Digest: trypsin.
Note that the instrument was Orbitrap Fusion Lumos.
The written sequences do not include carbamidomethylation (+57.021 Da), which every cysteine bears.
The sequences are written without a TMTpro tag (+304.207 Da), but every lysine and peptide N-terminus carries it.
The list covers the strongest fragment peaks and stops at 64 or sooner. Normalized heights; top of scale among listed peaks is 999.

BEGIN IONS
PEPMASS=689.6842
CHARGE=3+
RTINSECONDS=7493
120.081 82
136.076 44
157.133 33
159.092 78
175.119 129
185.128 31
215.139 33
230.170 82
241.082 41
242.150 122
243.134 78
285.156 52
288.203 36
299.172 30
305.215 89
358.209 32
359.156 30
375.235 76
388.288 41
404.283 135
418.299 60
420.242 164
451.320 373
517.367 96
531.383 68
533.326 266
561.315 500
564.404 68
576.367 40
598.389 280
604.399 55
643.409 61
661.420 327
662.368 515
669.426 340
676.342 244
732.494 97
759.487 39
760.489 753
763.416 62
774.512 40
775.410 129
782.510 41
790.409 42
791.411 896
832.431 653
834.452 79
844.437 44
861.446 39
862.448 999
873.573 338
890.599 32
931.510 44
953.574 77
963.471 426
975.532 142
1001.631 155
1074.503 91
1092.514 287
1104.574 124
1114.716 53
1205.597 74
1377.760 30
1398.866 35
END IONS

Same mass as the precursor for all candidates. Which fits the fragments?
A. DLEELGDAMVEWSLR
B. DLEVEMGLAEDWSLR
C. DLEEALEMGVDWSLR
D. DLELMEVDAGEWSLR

C
Per candidate, the matched b and y ions number 8 for A, 8 for B, 17 for C and 7 for D.

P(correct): 0.99
Annotation: y1 175.12 | y2 288.20 | y3 375.24 | y4 561.32 | y5 676.34 | y6 775.41 | y7 832.43 | y8 963.47 | y9 1092.51 | y10 1205.60 | b1 420.24 | b2 533.33 | b3 662.37 | b4 791.41 | b5 862.45 | b6 975.53 | b7 1104.57 | y3-NH3 358.21 | y9-H2O 1074.50 | b5-H2O 844.44 | a4 763.42 | a5 834.45 | AL-CO internal 157.13 | AL internal 185.13 | LE-CO internal 215.14 | LE internal 243.13 | imm(W) 159.09 | intact tag 305.22
Likely also present: VISGVLQLGNIAFK (3+), giving y1 451.32 | b2 517.37 | y2 598.39 | b3 604.40 | b4 661.42 | y3 669.43 | b5 760.49 | y4 782.51 | b6 873.57 | y6 953.57 | b7 1001.63 | b8 1114.72 | b11 1398.87